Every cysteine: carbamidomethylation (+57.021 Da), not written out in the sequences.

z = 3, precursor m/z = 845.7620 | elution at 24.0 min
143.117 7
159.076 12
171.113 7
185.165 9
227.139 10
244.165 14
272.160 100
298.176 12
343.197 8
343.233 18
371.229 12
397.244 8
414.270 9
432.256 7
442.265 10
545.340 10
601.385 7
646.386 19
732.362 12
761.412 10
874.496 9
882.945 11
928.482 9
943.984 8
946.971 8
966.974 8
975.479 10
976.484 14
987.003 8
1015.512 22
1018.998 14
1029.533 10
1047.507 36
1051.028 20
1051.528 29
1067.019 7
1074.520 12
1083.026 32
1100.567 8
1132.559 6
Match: TGLVAGSGGASTLNQM(ox)EALDTLREK (prob. 99%)
PTMs: oxidation on M16; Theoretical neutral mass: 2534.2646 Da; Mass error: -0.2 ppm; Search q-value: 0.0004; Measured neutral mass: 2534.264 Da; Residues whose order the peaks leave open: T1-G2, G9-A10, S11-L13, N14-A18, R23-K25
Ions assigned: 432.256 -> y3+ | 545.340 -> y4+ | 646.386 -> y5+ | 761.412 -> y6+ | 874.496 -> y7+ | 732.362 -> y12++ | 882.945 -> y15++ | 946.971 -> y17++ | 975.479 -> y18++ | 1018.998 -> y19++ | 1047.507 -> y20++ | 1083.026 -> y21++ | 1132.559 -> y22++ | 159.076 -> b2+ | 272.160 -> b3+ | 371.229 -> b4+ | 442.265 -> b5+ | 966.974 -> y18-NH3++ | 987.003 -> y19-CH4SO++ | 1015.512 -> y20-CH4SO++ | 1051.028 -> y21-CH4SO++ | 1074.520 -> y21-NH3++ | 1100.567 -> y22-CH4SO++ | 244.165 -> a3+ | 343.233 -> a4+ | 414.270 -> a5+ | 143.117 -> int(GL-CO) | 171.113 -> int(GL) | 1051.528 -> y21-CH4SO++ isotope

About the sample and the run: The peptides come from proteins digested with trypsin. The peptides were measured on Orbitrap Astral.